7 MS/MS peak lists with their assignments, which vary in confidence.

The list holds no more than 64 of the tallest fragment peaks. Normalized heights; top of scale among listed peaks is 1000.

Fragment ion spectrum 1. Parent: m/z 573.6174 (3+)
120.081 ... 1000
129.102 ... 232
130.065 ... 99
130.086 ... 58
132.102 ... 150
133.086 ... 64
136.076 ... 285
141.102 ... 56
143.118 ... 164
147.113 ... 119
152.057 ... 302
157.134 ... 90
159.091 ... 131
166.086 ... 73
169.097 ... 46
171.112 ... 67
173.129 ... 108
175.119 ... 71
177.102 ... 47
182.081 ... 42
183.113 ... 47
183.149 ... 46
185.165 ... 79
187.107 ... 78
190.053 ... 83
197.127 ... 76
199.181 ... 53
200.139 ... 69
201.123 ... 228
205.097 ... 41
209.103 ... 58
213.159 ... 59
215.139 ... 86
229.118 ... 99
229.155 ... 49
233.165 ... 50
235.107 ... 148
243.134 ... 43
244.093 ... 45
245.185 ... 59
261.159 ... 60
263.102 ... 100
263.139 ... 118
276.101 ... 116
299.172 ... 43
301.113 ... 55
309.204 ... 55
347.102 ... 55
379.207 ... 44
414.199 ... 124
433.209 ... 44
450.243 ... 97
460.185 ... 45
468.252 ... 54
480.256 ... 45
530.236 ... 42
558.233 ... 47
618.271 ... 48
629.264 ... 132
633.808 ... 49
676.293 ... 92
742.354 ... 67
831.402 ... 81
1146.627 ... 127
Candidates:
#1 FDLGQDVIDFTGHALA: 75%
Neutral mass: 1717.830 Da
Fragment matches:
120.081 ... 1000 [imm F]
129.102 ... 232 [unknown]
130.065 ... 99 [unknown]
130.086 ... 58 [unknown]
132.102 ... 150 [unknown]
133.086 ... 64 [unknown]
136.076 ... 285 [unknown]
141.102 ... 56 [unknown]
143.118 ... 164 [unknown]
147.113 ... 119 [unknown]
152.057 ... 302 [unknown]
157.134 ... 90 [unknown]
159.091 ... 131 [unknown]
166.086 ... 73 [unknown]
169.097 ... 46 [unknown]
171.112 ... 67 [unknown]
173.129 ... 108 [unknown]
175.119 ... 71 [unknown]
177.102 ... 47 [unknown]
182.081 ... 42 [unknown]
183.113 ... 47 [unknown]
183.149 ... 46 [unknown]
185.165 ... 79 [unknown]
187.107 ... 78 [unknown]
190.053 ... 83 [unknown]
197.127 ... 76 [unknown]
199.181 ... 53 [unknown]
200.139 ... 69 [unknown]
201.123 ... 228 [unknown]
205.097 ... 41 [unknown]
209.103 ... 58 [unknown]
213.159 ... 59 [unknown]
215.139 ... 86 [unknown]
229.118 ... 99 [unknown]
229.155 ... 49 [unknown]
233.165 ... 50 [unknown]
235.107 ... 148 [a2]
243.134 ... 43 [unknown]
244.093 ... 45 [unknown]
245.185 ... 59 [unknown]
261.159 ... 60 [unknown]
263.102 ... 100 [b2]
263.139 ... 118 [unknown]
276.101 ... 116 [unknown]
299.172 ... 43 [LGQ internal]
301.113 ... 55 [GQD internal]
309.204 ... 55 [unknown]
347.102 ... 55 [unknown]
379.207 ... 44 [GHAL internal]
414.199 ... 124 [DLGQ internal]
433.209 ... 44 [b4]
450.243 ... 97 [unknown]
460.185 ... 45 [unknown]
468.252 ... 54 [y5]
480.256 ... 45 [unknown]
530.236 ... 42 [unknown]
558.233 ... 47 [unknown]
618.271 ... 48 [unknown]
629.264 ... 132 [unknown]
633.808 ... 49 [unknown]
676.293 ... 92 [b6]
742.354 ... 67 [unknown]
831.402 ... 81 [y8]
1146.627 ... 127 [unknown]

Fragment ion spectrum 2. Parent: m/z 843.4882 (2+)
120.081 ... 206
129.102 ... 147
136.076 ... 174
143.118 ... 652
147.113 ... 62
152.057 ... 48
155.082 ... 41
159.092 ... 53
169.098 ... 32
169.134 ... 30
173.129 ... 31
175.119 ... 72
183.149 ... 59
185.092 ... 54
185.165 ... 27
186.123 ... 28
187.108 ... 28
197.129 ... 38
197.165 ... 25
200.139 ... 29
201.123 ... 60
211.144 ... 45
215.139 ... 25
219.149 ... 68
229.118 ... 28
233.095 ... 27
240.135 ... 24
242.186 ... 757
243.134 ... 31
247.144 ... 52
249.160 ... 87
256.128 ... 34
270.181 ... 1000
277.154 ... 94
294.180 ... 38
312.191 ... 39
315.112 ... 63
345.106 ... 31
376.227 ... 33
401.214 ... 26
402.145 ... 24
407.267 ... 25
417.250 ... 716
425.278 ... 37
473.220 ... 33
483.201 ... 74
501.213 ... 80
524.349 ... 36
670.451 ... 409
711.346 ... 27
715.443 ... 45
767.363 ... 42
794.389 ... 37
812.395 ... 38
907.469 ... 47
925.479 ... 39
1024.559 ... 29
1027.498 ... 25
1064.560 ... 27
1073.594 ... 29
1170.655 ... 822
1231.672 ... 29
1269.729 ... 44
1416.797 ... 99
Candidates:
#1 (cam)-IVFVPGC(cam)SVPLTIVK: 40%
Neutral mass: 1684.962 Da
Fragment matches:
120.081 ... 206 [imm F]
129.102 ... 147 [y1-H2O]
136.076 ... 174 [unknown]
143.118 ... 652 [a1]
147.113 ... 62 [y1]
152.057 ... 48 [unknown]
155.082 ... 41 [PG internal]
159.092 ... 53 [unknown]
169.098 ... 32 [SV-H2O internal]
169.134 ... 30 [VP-CO internal]
173.129 ... 31 [unknown]
175.119 ... 72 [unknown]
183.149 ... 59 [PL-CO internal]
185.092 ... 54 [unknown]
185.165 ... 27 [unknown]
186.123 ... 28 [unknown]
187.108 ... 28 [SV internal]
197.129 ... 38 [VP internal]
197.165 ... 25 [unknown]
200.139 ... 29 [unknown]
201.123 ... 60 [unknown]
211.144 ... 45 [PL internal]
215.139 ... 25 [LT internal]
219.149 ... 68 [VF-CO internal]
229.118 ... 28 [unknown]
233.095 ... 27 [unknown]
240.135 ... 24 [unknown]
242.186 ... 757 [a2]
243.134 ... 31 [unknown]
247.144 ... 52 [VF internal]
249.160 ... 87 [unknown]
256.128 ... 34 [unknown]
270.181 ... 1000 [b2]
277.154 ... 94 [unknown]
294.180 ... 38 [PLT-H2O internal]
312.191 ... 39 [PLT internal]
315.112 ... 63 [PGC(cam) internal]
345.106 ... 31 [unknown]
376.227 ... 33 [unknown]
401.214 ... 26 [unknown]
402.145 ... 24 [PGC(cam)S internal]
407.267 ... 25 [unknown]
417.250 ... 716 [b3]
425.278 ... 37 [PLTI internal]
473.220 ... 33 [unknown]
483.201 ... 74 [unknown]
501.213 ... 80 [PGC(cam)SV internal]
524.349 ... 36 [PLTIV internal]
670.451 ... 409 [y6]
711.346 ... 27 [unknown]
715.443 ... 45 [unknown]
767.363 ... 42 [unknown]
794.389 ... 37 [unknown]
812.395 ... 38 [unknown]
907.469 ... 47 [unknown]
925.479 ... 39 [unknown]
1024.559 ... 29 [unknown]
1027.498 ... 25 [unknown]
1064.560 ... 27 [unknown]
1073.594 ... 29 [y10]
1170.655 ... 822 [y11]
1231.672 ... 29 [unknown]
1269.729 ... 44 [y12]
1416.797 ... 99 [y13]

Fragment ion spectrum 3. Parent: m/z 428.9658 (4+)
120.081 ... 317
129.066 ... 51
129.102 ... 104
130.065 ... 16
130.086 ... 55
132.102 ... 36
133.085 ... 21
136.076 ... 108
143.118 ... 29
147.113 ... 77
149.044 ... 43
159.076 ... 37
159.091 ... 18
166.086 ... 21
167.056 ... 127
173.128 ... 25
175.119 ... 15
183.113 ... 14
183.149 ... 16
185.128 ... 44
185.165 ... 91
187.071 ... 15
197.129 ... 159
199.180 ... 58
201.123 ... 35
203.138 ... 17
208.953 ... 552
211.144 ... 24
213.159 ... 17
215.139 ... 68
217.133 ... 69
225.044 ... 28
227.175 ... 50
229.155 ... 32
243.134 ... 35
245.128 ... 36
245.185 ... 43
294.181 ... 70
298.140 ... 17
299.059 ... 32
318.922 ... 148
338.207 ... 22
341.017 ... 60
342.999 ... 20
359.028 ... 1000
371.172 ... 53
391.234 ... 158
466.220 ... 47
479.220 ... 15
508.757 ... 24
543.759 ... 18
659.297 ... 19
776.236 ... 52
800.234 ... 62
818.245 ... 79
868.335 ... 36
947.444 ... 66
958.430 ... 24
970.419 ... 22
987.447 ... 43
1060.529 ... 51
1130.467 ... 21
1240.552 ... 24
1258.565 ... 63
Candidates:
#1 EILVGDVGATITDPFK with a calcium ion in place of two protons (+37.947 Da); the site is not settled: 40%
Neutral mass: 1711.834 Da
Fragment matches:
120.081 ... 317 [imm F]
129.066 ... 51 [unknown]
129.102 ... 104 [y1-H2O]
130.065 ... 16 [unknown]
130.086 ... 55 [y1-NH3]
132.102 ... 36 [unknown]
133.085 ... 21 [unknown]
136.076 ... 108 [unknown]
143.118 ... 29 [unknown]
147.113 ... 77 [y1]
149.044 ... 43 [unknown]
159.076 ... 37 [unknown]
159.091 ... 18 [unknown]
166.086 ... 21 [unknown]
167.056 ... 127 [unknown]
173.128 ... 25 [unknown]
175.119 ... 15 [unknown]
183.113 ... 14 [unknown]
183.149 ... 16 [unknown]
185.128 ... 44 [unknown]
185.165 ... 91 [unknown]
187.071 ... 15 [unknown]
197.129 ... 159 [unknown]
199.180 ... 58 [unknown]
201.123 ... 35 [unknown]
203.138 ... 17 [unknown]
208.953 ... 552 [unknown]
211.144 ... 24 [unknown]
213.159 ... 17 [unknown]
215.139 ... 68 [a2]
217.133 ... 69 [unknown]
225.044 ... 28 [unknown]
227.175 ... 50 [unknown]
229.155 ... 32 [unknown]
243.134 ... 35 [b2]
245.128 ... 36 [unknown]
245.185 ... 43 [unknown]
294.181 ... 70 [y2]
298.140 ... 17 [unknown]
299.059 ... 32 [unknown]
318.922 ... 148 [unknown]
338.207 ... 22 [b3-H2O]
341.017 ... 60 [unknown]
342.999 ... 20 [unknown]
359.028 ... 1000 [unknown]
371.172 ... 53 [unknown]
391.234 ... 158 [y3]
466.220 ... 47 [unknown]
479.220 ... 15 [unknown]
508.757 ... 24 [unknown]
543.759 ... 18 [y10^2]
659.297 ... 19 [unknown]
776.236 ... 52 [unknown]
800.234 ... 62 [unknown]
818.245 ... 79 [unknown]
868.335 ... 36 [unknown]
947.444 ... 66 [unknown]
958.430 ... 24 [unknown]
970.419 ... 22 [y9-NH3]
987.447 ... 43 [y9]
1060.529 ... 51 [unknown]
1130.467 ... 21 [unknown]
1240.552 ... 24 [y12-H2O]
1258.565 ... 63 [y12]

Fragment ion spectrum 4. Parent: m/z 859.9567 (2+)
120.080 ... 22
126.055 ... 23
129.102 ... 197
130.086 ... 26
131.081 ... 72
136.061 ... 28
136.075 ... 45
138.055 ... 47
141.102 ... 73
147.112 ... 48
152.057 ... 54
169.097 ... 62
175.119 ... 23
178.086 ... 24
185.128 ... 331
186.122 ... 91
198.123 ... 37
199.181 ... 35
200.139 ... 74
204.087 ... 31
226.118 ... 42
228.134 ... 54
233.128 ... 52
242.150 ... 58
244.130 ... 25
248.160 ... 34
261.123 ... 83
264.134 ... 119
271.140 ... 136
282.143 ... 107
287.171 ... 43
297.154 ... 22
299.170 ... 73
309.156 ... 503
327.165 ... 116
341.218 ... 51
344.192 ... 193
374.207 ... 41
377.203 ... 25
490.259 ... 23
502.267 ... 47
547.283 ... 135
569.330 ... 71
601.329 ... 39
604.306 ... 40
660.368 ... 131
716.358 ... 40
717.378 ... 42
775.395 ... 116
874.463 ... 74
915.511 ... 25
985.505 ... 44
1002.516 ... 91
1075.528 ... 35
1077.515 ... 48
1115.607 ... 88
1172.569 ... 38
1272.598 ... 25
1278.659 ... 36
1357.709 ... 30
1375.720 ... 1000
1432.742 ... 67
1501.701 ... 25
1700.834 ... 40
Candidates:
#1 KTNPYIQVDIGGGQTK: 75%
Neutral mass: 1717.899 Da
Fragment matches:
120.080 ... 22 [unknown]
126.055 ... 23 [unknown]
129.102 ... 197 [y1-H2O]
130.086 ... 26 [y1-NH3]
131.081 ... 72 [unknown]
136.061 ... 28 [unknown]
136.075 ... 45 [imm Y]
138.055 ... 47 [unknown]
141.102 ... 73 [unknown]
147.112 ... 48 [y1]
152.057 ... 54 [unknown]
169.097 ... 62 [unknown]
175.119 ... 23 [unknown]
178.086 ... 24 [unknown]
185.128 ... 331 [unknown]
186.122 ... 91 [unknown]
198.123 ... 37 [unknown]
199.181 ... 35 [unknown]
200.139 ... 74 [QV-CO internal]
204.087 ... 31 [unknown]
226.118 ... 42 [unknown]
228.134 ... 54 [QV internal]
233.128 ... 52 [PY-CO internal]
242.150 ... 58 [IQ internal]
244.130 ... 25 [unknown]
248.160 ... 34 [y2]
261.123 ... 83 [PY internal]
264.134 ... 119 [unknown]
271.140 ... 136 [unknown]
282.143 ... 107 [unknown]
287.171 ... 43 [unknown]
297.154 ... 22 [unknown]
299.170 ... 73 [unknown]
309.156 ... 503 [unknown]
327.165 ... 116 [b3-NH3]
341.218 ... 51 [IQV internal]
344.192 ... 193 [b3]
374.207 ... 41 [PYI internal]
377.203 ... 25 [unknown]
490.259 ... 23 [y5]
502.267 ... 47 [PYIQ internal]
547.283 ... 135 [y6]
569.330 ... 71 [unknown]
601.329 ... 39 [PYIQV internal]
604.306 ... 40 [b5]
660.368 ... 131 [y7]
716.358 ... 40 [PYIQVD internal]
717.378 ... 42 [unknown]
775.395 ... 116 [y8]
874.463 ... 74 [y9]
915.511 ... 25 [unknown]
985.505 ... 44 [y10-NH3]
1002.516 ... 91 [y10]
1075.528 ... 35 [unknown]
1077.515 ... 48 [unknown]
1115.607 ... 88 [y11]
1172.569 ... 38 [unknown]
1272.598 ... 25 [unknown]
1278.659 ... 36 [y12]
1357.709 ... 30 [y13-H2O]
1375.720 ... 1000 [y13]
1432.742 ... 67 [unknown]
1501.701 ... 25 [unknown]
1700.834 ... 40 [unknown]

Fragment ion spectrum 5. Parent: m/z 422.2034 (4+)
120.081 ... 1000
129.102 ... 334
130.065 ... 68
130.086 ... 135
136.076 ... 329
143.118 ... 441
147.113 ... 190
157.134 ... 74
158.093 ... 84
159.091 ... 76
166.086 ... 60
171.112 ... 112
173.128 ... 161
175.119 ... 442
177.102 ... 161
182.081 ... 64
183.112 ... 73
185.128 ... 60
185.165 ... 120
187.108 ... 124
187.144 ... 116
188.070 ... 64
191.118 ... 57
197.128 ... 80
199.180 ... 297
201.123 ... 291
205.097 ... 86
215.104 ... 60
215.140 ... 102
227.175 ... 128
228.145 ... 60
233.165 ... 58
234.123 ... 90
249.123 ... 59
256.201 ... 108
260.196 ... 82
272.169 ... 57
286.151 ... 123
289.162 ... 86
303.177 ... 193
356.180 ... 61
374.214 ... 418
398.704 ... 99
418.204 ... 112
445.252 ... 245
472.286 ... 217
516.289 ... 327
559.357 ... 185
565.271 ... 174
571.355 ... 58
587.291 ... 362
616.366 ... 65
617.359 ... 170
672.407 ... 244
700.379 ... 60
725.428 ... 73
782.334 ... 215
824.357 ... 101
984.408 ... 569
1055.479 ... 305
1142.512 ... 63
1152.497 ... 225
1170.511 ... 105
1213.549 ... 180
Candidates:
#1 NFILDQTNVSAAAQR, carrying a calcium ion in place of two protons (+37.947 Da) at an undetermined site: 40%
Neutral mass: 1684.784 Da
Fragment matches:
120.081 ... 1000 [imm F]
129.102 ... 334 [unknown]
130.065 ... 68 [unknown]
130.086 ... 135 [unknown]
136.076 ... 329 [unknown]
143.118 ... 441 [unknown]
147.113 ... 190 [unknown]
157.134 ... 74 [unknown]
158.093 ... 84 [y1-NH3]
159.091 ... 76 [unknown]
166.086 ... 60 [unknown]
171.112 ... 112 [unknown]
173.128 ... 161 [unknown]
175.119 ... 442 [y1]
177.102 ... 161 [unknown]
182.081 ... 64 [unknown]
183.112 ... 73 [unknown]
185.128 ... 60 [unknown]
185.165 ... 120 [unknown]
187.108 ... 124 [unknown]
187.144 ... 116 [unknown]
188.070 ... 64 [unknown]
191.118 ... 57 [unknown]
197.128 ... 80 [unknown]
199.180 ... 297 [unknown]
201.123 ... 291 [unknown]
205.097 ... 86 [unknown]
215.104 ... 60 [unknown]
215.140 ... 102 [unknown]
227.175 ... 128 [unknown]
228.145 ... 60 [unknown]
233.165 ... 58 [unknown]
234.123 ... 90 [a2]
249.123 ... 59 [unknown]
256.201 ... 108 [unknown]
260.196 ... 82 [unknown]
272.169 ... 57 [unknown]
286.151 ... 123 [y2-NH3]
289.162 ... 86 [unknown]
303.177 ... 193 [y2]
356.180 ... 61 [unknown]
374.214 ... 418 [y3]
398.704 ... 99 [unknown]
418.204 ... 112 [unknown]
445.252 ... 245 [y4]
472.286 ... 217 [unknown]
516.289 ... 327 [y5]
559.357 ... 185 [unknown]
565.271 ... 174 [unknown]
571.355 ... 58 [unknown]
587.291 ... 362 [unknown]
616.366 ... 65 [unknown]
617.359 ... 170 [unknown]
672.407 ... 244 [unknown]
700.379 ... 60 [unknown]
725.428 ... 73 [unknown]
782.334 ... 215 [unknown]
824.357 ... 101 [unknown]
984.408 ... 569 [b8]
1055.479 ... 305 [unknown]
1142.512 ... 63 [a10]
1152.497 ... 225 [b10-H2O]
1170.511 ... 105 [b10]
1213.549 ... 180 [unknown]

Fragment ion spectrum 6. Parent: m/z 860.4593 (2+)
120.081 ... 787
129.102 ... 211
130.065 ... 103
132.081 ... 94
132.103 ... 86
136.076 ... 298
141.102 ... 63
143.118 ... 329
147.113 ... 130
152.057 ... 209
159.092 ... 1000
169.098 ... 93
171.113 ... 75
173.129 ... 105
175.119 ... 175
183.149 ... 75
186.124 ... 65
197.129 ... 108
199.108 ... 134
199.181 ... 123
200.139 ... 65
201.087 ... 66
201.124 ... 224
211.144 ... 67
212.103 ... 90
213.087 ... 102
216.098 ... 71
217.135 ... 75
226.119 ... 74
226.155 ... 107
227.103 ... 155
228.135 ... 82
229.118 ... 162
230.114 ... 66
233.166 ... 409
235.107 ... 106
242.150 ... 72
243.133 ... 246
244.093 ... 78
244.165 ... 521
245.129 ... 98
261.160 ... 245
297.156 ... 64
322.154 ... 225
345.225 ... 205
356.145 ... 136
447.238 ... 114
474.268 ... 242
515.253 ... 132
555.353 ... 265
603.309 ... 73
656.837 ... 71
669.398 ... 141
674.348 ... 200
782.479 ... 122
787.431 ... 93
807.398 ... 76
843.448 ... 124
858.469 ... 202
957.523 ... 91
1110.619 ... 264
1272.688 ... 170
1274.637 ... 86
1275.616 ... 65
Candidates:
#1 FIWYNN(deam)VINPTLPK: 50%
#2 FIWYN(deam)NVINPTLPK: 50%
Too few site-determining ions to place the modification firmly.
Neutral mass: 1718.904 Da
Fragment matches for the first candidate:
120.081 ... 787 [imm F]
129.102 ... 211 [y1-H2O]
130.065 ... 103 [unknown]
132.081 ... 94 [unknown]
132.103 ... 86 [unknown]
136.076 ... 298 [imm Y]
141.102 ... 63 [unknown]
143.118 ... 329 [unknown]
147.113 ... 130 [y1]
152.057 ... 209 [unknown]
159.092 ... 1000 [imm W]
169.098 ... 93 [unknown]
171.113 ... 75 [PT-CO internal]
173.129 ... 105 [unknown]
175.119 ... 175 [unknown]
183.149 ... 75 [LP-CO internal]
186.124 ... 65 [unknown]
197.129 ... 108 [unknown]
199.108 ... 134 [PT internal]
199.181 ... 123 [unknown]
200.139 ... 65 [IN-CO internal]
201.087 ... 66 [unknown]
201.124 ... 224 [unknown]
211.144 ... 67 [LP internal]
212.103 ... 90 [NP internal]
213.087 ... 102 [unknown]
216.098 ... 71 [unknown]
217.135 ... 75 [unknown]
226.119 ... 74 [unknown]
226.155 ... 107 [y2-H2O]
227.103 ... 155 [unknown]
228.135 ... 82 [IN internal]
229.118 ... 162 [unknown]
230.114 ... 66 [unknown]
233.166 ... 409 [a2]
235.107 ... 106 [unknown]
242.150 ... 72 [unknown]
243.133 ... 246 [unknown]
244.093 ... 78 [unknown]
244.165 ... 521 [y2]
245.129 ... 98 [unknown]
261.160 ... 245 [b2]
297.156 ... 64 [unknown]
322.154 ... 225 [unknown]
345.225 ... 205 [unknown]
356.145 ... 136 [unknown]
447.238 ... 114 [b3]
474.268 ... 242 [unknown]
515.253 ... 132 [unknown]
555.353 ... 265 [y5]
603.309 ... 73 [unknown]
656.837 ... 71 [unknown]
669.398 ... 141 [y6]
674.348 ... 200 [unknown]
782.479 ... 122 [y7]
787.431 ... 93 [unknown]
807.398 ... 76 [unknown]
843.448 ... 124 [unknown]
858.469 ... 202 [unknown]
957.523 ... 91 [unknown]
1110.619 ... 264 [y10]
1272.688 ... 170 [unknown]
1274.637 ... 86 [unknown]
1275.616 ... 65 [unknown]

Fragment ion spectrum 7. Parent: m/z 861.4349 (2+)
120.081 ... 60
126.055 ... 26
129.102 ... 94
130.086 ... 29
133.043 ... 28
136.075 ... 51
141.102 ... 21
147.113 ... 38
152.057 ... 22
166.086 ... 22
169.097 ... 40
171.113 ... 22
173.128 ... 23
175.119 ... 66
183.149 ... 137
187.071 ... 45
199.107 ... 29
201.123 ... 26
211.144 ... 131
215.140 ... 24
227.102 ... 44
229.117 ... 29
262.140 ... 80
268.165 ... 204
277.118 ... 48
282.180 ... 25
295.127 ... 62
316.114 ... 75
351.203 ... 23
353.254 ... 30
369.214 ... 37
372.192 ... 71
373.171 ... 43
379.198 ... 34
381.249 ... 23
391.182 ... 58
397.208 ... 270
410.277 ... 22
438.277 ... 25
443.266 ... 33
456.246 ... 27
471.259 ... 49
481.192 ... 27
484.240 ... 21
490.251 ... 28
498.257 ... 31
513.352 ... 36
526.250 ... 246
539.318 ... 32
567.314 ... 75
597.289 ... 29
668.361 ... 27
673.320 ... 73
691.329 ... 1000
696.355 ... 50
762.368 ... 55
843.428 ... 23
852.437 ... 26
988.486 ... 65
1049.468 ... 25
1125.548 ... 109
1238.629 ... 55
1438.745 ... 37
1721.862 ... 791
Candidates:
#1 APDTVIHC(cam)EGEPIKR: 85%
Modifications: carbamidomethylation on C8; Formula: C73H120N22O24S; Monoisotopic mass: 1720.8567 Da; Error: -0.8 ppm; Share of listed intensity explained: 26%; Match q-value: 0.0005; Neutral mass: 1720.855 Da; Stretches of unproven order: A1-P2, T4-V5, C8-E11, P12-K14
Fragment matches:
120.081 ... 60 [unknown]
126.055 ... 26 [unknown]
129.102 ... 94 [unknown]
130.086 ... 29 [unknown]
133.043 ... 28 [imm C(cam)]
136.075 ... 51 [unknown]
141.102 ... 21 [a2]
147.113 ... 38 [unknown]
152.057 ... 22 [unknown]
166.086 ... 22 [unknown]
169.097 ... 40 [b2]
171.113 ... 22 [unknown]
173.128 ... 23 [unknown]
175.119 ... 66 [y1]
183.149 ... 137 [unknown]
187.071 ... 45 [unknown]
199.107 ... 29 [unknown]
201.123 ... 26 [unknown]
211.144 ... 131 [unknown]
215.140 ... 24 [unknown]
227.102 ... 44 [unknown]
229.117 ... 29 [unknown]
262.140 ... 80 [unknown]
268.165 ... 204 [unknown]
277.118 ... 48 [unknown]
282.180 ... 25 [unknown]
295.127 ... 62 [unknown]
316.114 ... 75 [unknown]
351.203 ... 23 [unknown]
353.254 ... 30 [unknown]
369.214 ... 37 [unknown]
372.192 ... 71 [unknown]
373.171 ... 43 [unknown]
379.198 ... 34 [unknown]
381.249 ... 23 [unknown]
391.182 ... 58 [unknown]
397.208 ... 270 [unknown]
410.277 ... 22 [unknown]
438.277 ... 25 [unknown]
443.266 ... 33 [unknown]
456.246 ... 27 [a5]
471.259 ... 49 [unknown]
481.192 ... 27 [unknown]
484.240 ... 21 [b5]
490.251 ... 28 [unknown]
498.257 ... 31 [unknown]
513.352 ... 36 [y4]
526.250 ... 246 [unknown]
539.318 ... 32 [unknown]
567.314 ... 75 [unknown]
597.289 ... 29 [unknown]
668.361 ... 27 [unknown]
673.320 ... 73 [unknown]
691.329 ... 1000 [unknown]
696.355 ... 50 [unknown]
762.368 ... 55 [unknown]
843.428 ... 23 [unknown]
852.437 ... 26 [p-H2O^2]
988.486 ... 65 [y8]
1049.468 ... 25 [unknown]
1125.548 ... 109 [y9]
1238.629 ... 55 [y10]
1438.745 ... 37 [y12]
1721.862 ... 791 [p]

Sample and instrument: In terms of species, the sample is from Mus musculus. Proteins were digested with trypsin. The mass spectrometer was timsTOF. Fragment peaks have been charge-reduced to 1+ wherever their charge could be determined.